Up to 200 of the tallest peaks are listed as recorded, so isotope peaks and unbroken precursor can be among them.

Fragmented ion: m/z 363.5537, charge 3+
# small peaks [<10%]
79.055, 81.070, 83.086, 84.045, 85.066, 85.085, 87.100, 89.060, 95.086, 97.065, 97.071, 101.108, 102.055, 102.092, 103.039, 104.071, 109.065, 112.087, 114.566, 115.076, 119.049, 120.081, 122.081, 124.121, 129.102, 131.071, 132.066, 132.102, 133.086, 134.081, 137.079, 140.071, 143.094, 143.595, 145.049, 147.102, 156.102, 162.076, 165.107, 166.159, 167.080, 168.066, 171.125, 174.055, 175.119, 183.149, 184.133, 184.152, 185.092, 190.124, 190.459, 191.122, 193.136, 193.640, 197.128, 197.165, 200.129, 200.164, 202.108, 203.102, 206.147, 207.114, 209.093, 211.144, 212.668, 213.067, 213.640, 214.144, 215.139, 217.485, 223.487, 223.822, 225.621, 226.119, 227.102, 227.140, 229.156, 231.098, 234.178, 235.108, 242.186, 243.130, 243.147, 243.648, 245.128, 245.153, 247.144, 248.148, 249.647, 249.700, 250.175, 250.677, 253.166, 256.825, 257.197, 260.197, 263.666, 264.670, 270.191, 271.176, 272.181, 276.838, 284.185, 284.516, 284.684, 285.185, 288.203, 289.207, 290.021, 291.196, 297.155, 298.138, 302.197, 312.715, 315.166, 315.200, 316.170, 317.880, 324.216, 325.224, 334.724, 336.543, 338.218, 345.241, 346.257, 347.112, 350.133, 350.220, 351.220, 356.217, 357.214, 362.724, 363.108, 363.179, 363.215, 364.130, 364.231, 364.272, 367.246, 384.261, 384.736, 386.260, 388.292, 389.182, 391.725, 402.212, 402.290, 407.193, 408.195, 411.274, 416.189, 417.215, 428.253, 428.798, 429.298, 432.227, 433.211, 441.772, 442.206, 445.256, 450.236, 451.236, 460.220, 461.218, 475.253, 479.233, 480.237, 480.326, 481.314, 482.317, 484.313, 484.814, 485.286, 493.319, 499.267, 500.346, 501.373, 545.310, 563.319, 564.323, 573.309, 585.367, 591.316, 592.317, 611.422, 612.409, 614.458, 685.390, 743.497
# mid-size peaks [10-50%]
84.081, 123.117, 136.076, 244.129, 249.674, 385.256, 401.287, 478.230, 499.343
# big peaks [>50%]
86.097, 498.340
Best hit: KDAYLPLRL
Estimated confidence: 0.99
Other candidates: none close
Modifications: none
Elemental formula: C51H85N13O13
Precursor mass error: +0.3 ppm
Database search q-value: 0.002
Protein's organism: Homo sapiens
Residues whose order the peaks leave open: K1-D2
Identified fragments: immonium K-NH3 (84.081), immonium K-NH3 13C (85.085), immonium L/I (86.097), immonium L/I 13C (87.100), a1 (101.108), immonium R-NH3 (112.087), y1 (132.102), immonium Y (136.076), immonium Y 13C (137.079), int(LP-CO) (183.149), int(LP-CO) 13C (184.152), int(AY-CO) (207.114), int(LP) (211.144), b2-H2O (226.119), b2-NH3 (227.102), int(AY) (235.108), b2 (244.129), y4++ (249.674), y4++ 13C (250.175), y4++ 13C2 (250.677), y2-H2O (270.191), y2-NH3 (271.176), y2-NH3 13C (272.181), y2 (288.203), y2 13C (289.207), b3-H2O (297.155), b3-NH3 (298.138), b3 (315.166), b3 13C (316.170), int(DAY) (350.133), int(PLR) (367.246), y3-NH3 (384.261), y3 (401.287), y3 13C (402.290), a4 (450.236), a4 13C (451.236), b4-H2O (460.220), b4 (478.230), b4 13C (479.233), b4 13C2 (480.237), y4-H2O (480.326), y4-NH3 (481.314), y4-NH3 13C (482.317), y4 (498.340), y4 13C (499.343), y4 13C2 (500.346), a5 (563.319), a5 13C (564.323), b5-H2O (573.309), b5 (591.316), b5 13C (592.317), y5 (611.422)

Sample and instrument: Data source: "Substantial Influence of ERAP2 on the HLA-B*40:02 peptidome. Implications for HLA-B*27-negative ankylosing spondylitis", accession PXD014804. This one is from Homo sapiens. Sample details: strain: HMy2.C1R transfected with HLA-B*40:02; material: B lymphoblastoid cells; extract: HLA class I-bound peptides (W6/32 immunoaffinity, acid elution). The peptides under study were measured in the absence of a protease digestion step. Instrument used: Q Exactive. Fragmentation used: HCD.